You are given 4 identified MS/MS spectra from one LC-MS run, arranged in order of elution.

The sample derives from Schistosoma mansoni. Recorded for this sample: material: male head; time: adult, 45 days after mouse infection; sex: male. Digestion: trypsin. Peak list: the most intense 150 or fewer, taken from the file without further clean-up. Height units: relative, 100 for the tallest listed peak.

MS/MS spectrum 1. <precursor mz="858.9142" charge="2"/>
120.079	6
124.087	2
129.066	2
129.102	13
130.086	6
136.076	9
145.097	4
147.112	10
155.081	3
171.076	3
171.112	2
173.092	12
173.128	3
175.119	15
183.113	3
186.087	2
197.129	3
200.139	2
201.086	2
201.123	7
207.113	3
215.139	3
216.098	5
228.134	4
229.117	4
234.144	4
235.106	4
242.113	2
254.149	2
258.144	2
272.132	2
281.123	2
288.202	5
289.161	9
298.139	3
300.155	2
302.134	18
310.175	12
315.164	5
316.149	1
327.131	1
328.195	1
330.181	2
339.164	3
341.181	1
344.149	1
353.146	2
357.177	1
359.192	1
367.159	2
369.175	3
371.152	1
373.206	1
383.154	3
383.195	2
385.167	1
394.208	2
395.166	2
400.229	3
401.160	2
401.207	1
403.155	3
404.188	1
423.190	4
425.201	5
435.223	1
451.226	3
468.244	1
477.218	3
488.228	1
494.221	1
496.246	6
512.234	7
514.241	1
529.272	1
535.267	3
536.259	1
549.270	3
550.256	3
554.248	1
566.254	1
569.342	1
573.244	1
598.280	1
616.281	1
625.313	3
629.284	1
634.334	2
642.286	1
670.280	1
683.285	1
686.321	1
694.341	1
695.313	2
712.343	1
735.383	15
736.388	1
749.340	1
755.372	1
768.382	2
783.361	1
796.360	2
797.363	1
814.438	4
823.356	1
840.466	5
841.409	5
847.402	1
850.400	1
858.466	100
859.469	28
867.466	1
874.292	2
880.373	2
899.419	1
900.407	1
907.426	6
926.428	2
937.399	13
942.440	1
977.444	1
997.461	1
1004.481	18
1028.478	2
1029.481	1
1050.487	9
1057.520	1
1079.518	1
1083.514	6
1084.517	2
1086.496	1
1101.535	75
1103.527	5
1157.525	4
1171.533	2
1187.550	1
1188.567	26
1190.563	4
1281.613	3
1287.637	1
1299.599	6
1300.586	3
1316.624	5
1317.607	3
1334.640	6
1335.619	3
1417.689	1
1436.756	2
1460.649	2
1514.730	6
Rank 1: TAEVQSPPGDTVSC[+57.0215]LR
Posterior probability: 99%
Chemical formula: C70H117N21O27S
Monoisotopic mass: 1715.8148 Da
Species: Schistosoma mansoni
What each peak is:
145.097 → a(2)
155.081 → b(2)-H2O
173.092 → b(2)
173.128 → int(TV-CO)
175.119 → y(1)
183.113 → int(TV-H2O)
200.139 → int(VQ-CO)
201.086 → int(AE)
201.123 → int(TV)
216.098 → int(QS)
228.134 → int(VQ)
229.117 → int(EV)
288.202 → y(2)
298.139 → int(DTV-H2O)
300.155 → int(AEV)
302.134 → b(3)
315.164 → int(VQS)
316.149 → int(DTV)
339.164 → int(SPPG)
357.177 → int(EVQ)
367.159 → int(PPGD)
373.206 → a(4)
383.195 → b(4)-H2O
401.207 → b(4)
512.234 → b(5)-NH3
535.267 → y(4)
598.280 → b(6)-H2O
634.334 → y(5)
735.383 → y(6)
736.388 → y(6) M+1
850.400 → y(7)
907.426 → y(8)
1004.481 → y(9)
1101.535 → y(10)
1171.533 → y(11)-NH3
1188.567 → y(11)
1299.599 → y(12)-NH3
1316.624 → y(12)

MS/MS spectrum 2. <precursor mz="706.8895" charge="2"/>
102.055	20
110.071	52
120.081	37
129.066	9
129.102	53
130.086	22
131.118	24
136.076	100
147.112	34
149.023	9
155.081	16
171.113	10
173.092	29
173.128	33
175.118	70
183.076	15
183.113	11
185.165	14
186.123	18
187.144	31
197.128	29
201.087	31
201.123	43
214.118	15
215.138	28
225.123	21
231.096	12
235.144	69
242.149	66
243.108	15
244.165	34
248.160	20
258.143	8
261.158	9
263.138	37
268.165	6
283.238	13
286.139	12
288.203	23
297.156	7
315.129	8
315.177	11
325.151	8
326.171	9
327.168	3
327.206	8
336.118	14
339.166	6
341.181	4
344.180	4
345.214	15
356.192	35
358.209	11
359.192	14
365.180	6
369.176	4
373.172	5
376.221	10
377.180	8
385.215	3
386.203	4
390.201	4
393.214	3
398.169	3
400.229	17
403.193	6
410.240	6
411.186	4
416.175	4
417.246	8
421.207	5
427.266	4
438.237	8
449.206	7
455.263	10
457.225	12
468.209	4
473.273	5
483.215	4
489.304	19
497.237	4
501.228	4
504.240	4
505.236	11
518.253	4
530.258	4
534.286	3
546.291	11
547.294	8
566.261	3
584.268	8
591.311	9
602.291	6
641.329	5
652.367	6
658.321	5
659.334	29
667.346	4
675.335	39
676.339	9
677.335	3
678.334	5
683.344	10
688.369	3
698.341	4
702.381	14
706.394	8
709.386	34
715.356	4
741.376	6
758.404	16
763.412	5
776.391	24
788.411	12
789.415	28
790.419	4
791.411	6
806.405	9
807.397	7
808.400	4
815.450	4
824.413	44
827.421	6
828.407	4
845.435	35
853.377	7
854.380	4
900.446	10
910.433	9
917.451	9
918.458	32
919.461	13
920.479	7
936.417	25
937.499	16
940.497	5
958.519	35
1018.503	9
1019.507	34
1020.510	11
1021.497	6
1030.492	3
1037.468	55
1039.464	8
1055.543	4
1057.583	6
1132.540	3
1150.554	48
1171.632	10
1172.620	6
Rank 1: IQNVLSVGEQTPK
Posterior probability: 99%
Chemical formula: C61H105N17O21
Monoisotopic mass: 1411.7671 Da
Species: Schistosoma mansoni
What each peak is:
102.055 → imm. E
129.102 → y(1)-H2O
130.086 → y(1)-NH3
147.112 → y(1)
225.123 → b(2)-NH3
242.149 → b(2)
244.165 → y(2)
327.206 → y(3)-H2O
339.166 → b(3)-NH3
345.214 → y(3)
356.192 → b(3)
427.266 → a(4)
438.237 → b(4)-NH3
455.263 → b(4)
473.273 → y(4)
641.329 → y(6)-H2O
659.334 → y(6)
741.376 → y(7)-NH3
758.404 → y(7)
827.421 → y(8)-H2O
828.407 → y(8)-NH3
845.435 → y(8)
958.519 → y(9)
1057.583 → y(10)
1171.632 → y(11)

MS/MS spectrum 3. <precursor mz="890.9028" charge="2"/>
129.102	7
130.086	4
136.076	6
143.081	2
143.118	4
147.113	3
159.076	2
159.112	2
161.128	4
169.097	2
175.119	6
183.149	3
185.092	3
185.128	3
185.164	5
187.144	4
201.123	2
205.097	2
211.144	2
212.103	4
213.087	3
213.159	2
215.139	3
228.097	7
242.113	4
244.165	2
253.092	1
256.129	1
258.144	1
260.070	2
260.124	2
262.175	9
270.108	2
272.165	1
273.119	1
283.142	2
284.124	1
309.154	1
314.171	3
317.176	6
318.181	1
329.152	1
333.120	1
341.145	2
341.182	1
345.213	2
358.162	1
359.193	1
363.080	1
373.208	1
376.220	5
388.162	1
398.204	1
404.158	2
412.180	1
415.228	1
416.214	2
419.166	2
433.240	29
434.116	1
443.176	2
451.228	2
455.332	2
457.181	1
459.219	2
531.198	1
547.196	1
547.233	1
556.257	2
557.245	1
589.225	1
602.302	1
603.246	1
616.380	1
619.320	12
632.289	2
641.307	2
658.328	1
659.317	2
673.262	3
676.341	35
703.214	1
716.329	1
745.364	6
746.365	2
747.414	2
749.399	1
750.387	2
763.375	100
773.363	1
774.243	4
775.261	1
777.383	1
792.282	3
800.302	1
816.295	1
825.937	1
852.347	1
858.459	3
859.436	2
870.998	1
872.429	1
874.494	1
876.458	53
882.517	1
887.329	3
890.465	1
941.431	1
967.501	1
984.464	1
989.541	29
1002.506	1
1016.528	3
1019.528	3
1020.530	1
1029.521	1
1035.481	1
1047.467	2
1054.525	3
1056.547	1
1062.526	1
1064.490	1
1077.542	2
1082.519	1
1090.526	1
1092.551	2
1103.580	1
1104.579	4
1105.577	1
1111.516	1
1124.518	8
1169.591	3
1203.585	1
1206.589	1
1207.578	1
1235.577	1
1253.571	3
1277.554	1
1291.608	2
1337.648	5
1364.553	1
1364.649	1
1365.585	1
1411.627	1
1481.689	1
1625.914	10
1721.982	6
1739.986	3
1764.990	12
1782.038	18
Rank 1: GFLVSDDGVVC[+57.0215]PEC[+57.0215]AR
Posterior probability: 90%
Chemical formula: C74H117N21O26S2
Monoisotopic mass: 1779.7920 Da
Species: Schistosoma mansoni
What each peak is:
175.119 → y(1)
205.097 → b(2)
619.320 → b(6)
632.289 → y(5)
716.329 → b(7)-H2O
872.429 → b(9)-H2O
1047.467 → y(9)
1364.553 → y(12)

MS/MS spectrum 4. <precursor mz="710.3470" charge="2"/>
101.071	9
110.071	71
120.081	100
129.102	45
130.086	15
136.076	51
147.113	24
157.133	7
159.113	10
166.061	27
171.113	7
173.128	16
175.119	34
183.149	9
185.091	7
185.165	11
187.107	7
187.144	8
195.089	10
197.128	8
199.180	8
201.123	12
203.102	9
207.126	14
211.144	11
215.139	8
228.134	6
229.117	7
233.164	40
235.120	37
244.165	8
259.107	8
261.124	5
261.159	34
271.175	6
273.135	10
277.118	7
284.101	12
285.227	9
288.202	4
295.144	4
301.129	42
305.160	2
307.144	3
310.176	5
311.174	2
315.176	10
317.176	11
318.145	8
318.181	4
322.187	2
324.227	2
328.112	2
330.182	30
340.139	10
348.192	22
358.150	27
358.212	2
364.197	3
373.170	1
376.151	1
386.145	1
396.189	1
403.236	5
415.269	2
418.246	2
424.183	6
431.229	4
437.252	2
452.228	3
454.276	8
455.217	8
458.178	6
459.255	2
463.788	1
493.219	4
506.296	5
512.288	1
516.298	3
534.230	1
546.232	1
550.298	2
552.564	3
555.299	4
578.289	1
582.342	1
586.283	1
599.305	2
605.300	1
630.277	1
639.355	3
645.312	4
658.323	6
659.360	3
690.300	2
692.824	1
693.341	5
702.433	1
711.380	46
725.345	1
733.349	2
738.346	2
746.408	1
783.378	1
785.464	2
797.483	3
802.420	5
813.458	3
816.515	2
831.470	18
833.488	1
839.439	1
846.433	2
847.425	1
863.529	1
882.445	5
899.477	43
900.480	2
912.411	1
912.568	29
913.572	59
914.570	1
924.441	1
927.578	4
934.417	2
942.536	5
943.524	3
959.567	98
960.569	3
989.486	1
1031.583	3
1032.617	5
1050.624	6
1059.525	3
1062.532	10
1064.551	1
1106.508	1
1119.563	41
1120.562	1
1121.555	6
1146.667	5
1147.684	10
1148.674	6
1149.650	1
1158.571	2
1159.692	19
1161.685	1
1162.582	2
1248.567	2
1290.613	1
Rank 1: YHGYPYGLFFR
Posterior probability: 99%
Chemical formula: C72H90N16O15
Monoisotopic mass: 1418.6772 Da
Species: Schistosoma mansoni
What each peak is:
110.071 → imm. H
120.081 → imm. F
136.076 → imm. Y
175.119 → y(1)
273.135 → a(2)
301.129 → b(2)
305.160 → y(2)-NH3
318.145 → int(GYP)
318.181 → int(GLF)
322.187 → y(2)
340.139 → b(3)-H2O
358.150 → b(3)
424.183 → int(YPY)
431.229 → int(PYGL)
452.228 → y(3)-NH3
582.342 → y(4)
639.355 → y(5)
802.420 → y(6)
882.445 → y(7)-NH3
899.477 → y(7)
900.480 → y(7) M+1
1062.532 → y(8)
1119.563 → y(9)
1120.562 → y(9) M+1